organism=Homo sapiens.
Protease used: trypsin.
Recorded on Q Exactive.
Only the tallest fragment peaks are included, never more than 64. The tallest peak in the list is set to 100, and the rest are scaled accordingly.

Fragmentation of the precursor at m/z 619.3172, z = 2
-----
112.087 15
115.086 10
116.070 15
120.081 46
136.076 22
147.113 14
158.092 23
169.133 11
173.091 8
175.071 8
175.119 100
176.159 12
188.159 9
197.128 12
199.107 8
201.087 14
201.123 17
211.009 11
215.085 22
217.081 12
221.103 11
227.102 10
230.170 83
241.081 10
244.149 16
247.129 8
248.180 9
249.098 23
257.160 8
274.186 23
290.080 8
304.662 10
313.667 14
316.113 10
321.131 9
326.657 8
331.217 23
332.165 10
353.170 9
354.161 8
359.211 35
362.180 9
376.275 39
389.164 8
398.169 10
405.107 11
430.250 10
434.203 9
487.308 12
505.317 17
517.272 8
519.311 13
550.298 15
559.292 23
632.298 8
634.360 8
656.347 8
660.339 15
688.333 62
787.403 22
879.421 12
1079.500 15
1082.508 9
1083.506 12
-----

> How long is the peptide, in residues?
8 residues in total.

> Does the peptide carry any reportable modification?
Yes. Modification entry: a TMT 6/10/11-plex tag on the N-terminus.

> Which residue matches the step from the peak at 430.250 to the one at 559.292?
The spacing of 129.042 matches glutamate (E), whose residue mass is 129.043.

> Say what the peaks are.
y1 +R 175.12, y4 +VFE 550.30, y7 +AEE 879.42, b1 +[+229.1629]-E 359.21, b2 +A 430.25, b3 +E 559.29, b4 +E 688.33, b5 +V 787.40, y1-NH3 158.09, y3-NH3 434.20, a1 331.22, a4 660.34, imm. R-NH3 112.09, imm. F 120.08, tag ion 230.17

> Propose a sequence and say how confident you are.
[+229.1629]-EAEEVFER
Probability: 99%

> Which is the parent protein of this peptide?
Telomeric repeat-binding factor 1 (TERF1, P54274), residues 192 to 199.

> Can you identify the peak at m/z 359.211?
The ion at m/z 359.211 is b1, corresponding to the first residue (E), charge 1+.

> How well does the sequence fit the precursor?
Calculation gives m/z 619.3167, hence an error of +0.7 ppm.

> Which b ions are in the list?
b1, b2, b3, b4 and b5.